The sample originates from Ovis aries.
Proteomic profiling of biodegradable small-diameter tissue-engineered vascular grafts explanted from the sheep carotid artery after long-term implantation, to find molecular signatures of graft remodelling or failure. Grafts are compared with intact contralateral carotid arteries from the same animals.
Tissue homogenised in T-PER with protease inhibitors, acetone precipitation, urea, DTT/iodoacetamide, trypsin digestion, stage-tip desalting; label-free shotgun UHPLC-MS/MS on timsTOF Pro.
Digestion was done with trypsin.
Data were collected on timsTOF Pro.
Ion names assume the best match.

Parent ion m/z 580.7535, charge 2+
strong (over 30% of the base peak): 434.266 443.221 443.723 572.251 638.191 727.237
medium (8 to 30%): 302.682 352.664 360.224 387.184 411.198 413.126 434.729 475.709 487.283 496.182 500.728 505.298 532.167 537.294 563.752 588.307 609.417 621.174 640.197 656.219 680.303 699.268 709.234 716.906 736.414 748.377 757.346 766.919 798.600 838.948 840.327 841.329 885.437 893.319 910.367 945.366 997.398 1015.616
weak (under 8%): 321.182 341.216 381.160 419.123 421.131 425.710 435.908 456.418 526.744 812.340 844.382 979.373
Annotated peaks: y3 +SSK = 321.182 | y4 +L = 434.266 | y5 +A = 505.298 | y7 +QD = 748.377 | y8 +H = 885.437 | y8++ = 443.221 | b3 +C[Carbamidomethyl]DH = 413.126 | b5 +QD = 656.219 | b6 +A = 727.237 | b7 +L = 840.327 | y5-H2O = 487.283 | b5-H2O = 638.191 | b6-H2O = 709.234 | p-NH3++ = 572.251 | internal DALS = 387.184 | b7 M+1 = 841.329
Candidate: C[Carbamidomethyl]DHQDALSSK - 98%
PTMs: carbamidomethylation on C1
Theoretical neutral mass: 1159.4928 Da
Precursor error: -0.3 ppm
Matched intensity: 40%
Cleavages seen: 5 of 9
Observed mass: 1159.492 Da
Specificity: one end was not made by the enzyme
Order not fixed by the main ion series: C1-D2, Q4-D5, S8-K10